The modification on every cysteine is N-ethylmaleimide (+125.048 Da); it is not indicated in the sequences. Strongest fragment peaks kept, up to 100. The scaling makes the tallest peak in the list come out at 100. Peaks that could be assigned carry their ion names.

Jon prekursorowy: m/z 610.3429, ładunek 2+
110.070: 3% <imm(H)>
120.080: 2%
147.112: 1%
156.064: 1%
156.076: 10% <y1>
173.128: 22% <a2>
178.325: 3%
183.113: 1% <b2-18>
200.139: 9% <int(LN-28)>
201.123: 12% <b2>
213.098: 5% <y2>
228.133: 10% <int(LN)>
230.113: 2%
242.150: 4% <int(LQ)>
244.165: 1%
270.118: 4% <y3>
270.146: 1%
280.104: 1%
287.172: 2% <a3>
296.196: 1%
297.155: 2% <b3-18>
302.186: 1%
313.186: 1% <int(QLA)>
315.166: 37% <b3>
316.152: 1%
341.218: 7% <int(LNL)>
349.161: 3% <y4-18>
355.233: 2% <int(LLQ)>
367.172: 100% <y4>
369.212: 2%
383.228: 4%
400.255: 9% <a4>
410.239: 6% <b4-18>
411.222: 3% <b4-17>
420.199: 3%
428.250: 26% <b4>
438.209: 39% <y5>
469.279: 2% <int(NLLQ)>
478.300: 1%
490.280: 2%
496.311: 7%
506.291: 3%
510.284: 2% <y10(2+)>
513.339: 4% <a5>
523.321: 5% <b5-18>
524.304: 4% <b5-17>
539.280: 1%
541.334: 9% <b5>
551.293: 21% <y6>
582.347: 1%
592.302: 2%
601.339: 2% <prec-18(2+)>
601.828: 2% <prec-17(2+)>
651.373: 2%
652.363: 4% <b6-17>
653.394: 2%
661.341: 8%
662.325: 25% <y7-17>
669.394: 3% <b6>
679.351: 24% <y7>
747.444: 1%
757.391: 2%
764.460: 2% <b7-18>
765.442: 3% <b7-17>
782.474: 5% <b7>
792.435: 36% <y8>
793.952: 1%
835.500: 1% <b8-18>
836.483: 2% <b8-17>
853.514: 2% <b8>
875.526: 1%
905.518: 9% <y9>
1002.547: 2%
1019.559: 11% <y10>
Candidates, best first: {"SLNLLQLAPGGH": "99%"}
Calculated mass: 1218.6721 Da
Precursor error: -0.7 ppm
Matched intensity: 89%
Neutral mass: 1218.671 Da
Peptide ends: one end was not made by the enzyme
Residues the ladder does not order: S1-L2

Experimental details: The study's record names Yarrowia lipolytica and Rhodotorula toruloides. The sample: strain: IFO0880; material: cells; method: label-free data-dependent acquisition, Orbitrap Fusion Lumos. enzyme=trypsin. MS2 fragmentation method: HCD.